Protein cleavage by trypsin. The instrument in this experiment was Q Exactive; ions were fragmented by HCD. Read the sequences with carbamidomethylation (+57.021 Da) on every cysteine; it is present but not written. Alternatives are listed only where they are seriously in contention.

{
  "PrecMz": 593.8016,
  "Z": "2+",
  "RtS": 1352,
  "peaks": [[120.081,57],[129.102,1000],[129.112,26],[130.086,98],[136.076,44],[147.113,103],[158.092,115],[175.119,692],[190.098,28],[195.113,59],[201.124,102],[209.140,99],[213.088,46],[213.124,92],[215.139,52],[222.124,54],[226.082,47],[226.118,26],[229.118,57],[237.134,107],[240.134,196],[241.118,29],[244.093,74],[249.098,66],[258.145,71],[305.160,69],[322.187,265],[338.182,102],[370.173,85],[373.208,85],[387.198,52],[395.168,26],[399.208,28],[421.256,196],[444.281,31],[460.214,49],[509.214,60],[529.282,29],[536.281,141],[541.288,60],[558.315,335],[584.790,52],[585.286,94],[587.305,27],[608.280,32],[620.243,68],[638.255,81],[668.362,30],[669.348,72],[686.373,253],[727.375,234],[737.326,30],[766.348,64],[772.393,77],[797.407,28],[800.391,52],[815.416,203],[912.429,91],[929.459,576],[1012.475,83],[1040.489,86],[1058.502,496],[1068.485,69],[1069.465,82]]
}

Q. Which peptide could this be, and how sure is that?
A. KENEQHVFR (firm, 99%)

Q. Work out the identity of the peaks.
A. {"F immonium": 120.081, "R immonium": 129.112, "y1-NH3": 158.092, "y1": 175.119, "internal HV-CO": 209.140, "internal EN-H2O": 226.082, "internal HV": 237.134, "b2-H2O": 240.134, "b2-NH3": 241.118, "internal EN": 244.093, "b2": 258.145, "y2-NH3": 305.160, "y2": 322.187, "internal EQH": 395.168, "y6-H2O++": 399.208, "y3": 421.256, "internal NEQH": 509.214, "y4-NH3": 541.288, "y4": 558.315, "precursor-NH3++": 585.286, "y5-NH3": 669.348, "y5": 686.373, "b6": 766.348, "y6-H2O": 797.407, "y6": 815.416, "y7-NH3": 912.429, "y7": 929.459, "y8-H2O": 1040.489, "y8": 1058.502}